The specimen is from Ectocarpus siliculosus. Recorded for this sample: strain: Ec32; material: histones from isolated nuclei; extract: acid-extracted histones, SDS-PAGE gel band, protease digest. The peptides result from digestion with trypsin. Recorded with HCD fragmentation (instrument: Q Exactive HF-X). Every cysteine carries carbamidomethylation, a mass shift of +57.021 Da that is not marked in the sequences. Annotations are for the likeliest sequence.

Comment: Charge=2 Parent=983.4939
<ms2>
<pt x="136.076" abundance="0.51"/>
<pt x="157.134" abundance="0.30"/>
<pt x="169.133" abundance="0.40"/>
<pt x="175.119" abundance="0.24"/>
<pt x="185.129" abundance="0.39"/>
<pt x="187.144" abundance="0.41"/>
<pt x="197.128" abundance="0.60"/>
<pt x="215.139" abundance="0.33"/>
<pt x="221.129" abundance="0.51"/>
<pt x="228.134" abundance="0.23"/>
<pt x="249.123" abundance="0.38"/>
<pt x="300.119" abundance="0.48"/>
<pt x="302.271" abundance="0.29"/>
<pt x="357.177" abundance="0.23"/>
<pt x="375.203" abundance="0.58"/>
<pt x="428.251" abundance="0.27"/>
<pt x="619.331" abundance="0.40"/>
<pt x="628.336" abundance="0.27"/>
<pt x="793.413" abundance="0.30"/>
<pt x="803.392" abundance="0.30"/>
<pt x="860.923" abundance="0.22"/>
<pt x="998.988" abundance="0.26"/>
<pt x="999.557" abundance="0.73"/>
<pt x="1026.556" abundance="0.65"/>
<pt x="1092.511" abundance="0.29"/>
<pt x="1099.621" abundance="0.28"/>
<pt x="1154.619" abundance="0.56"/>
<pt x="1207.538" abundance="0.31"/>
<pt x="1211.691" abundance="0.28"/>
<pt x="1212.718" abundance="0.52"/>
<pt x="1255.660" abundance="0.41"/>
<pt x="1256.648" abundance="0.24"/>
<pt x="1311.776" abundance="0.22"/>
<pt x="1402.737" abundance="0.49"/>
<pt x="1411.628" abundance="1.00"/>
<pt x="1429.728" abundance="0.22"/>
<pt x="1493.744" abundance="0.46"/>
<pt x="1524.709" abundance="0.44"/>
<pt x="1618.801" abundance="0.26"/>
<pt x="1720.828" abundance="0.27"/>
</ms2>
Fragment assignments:
| m/z | ion |
|---|---|
| 185.129 | b2 |
| 1026.556 | b10 |
| 1154.619 | b11 |
| 1255.660 | b12 |
| 628.336 | b12^2 |
| 1402.737 | b13 |
| 1618.801 | b15 |
| 619.331 | b12-H2O^2 |
| 157.134 | a2 |
Matches:
1. AIVDGLRDSVQTFSETID, 80%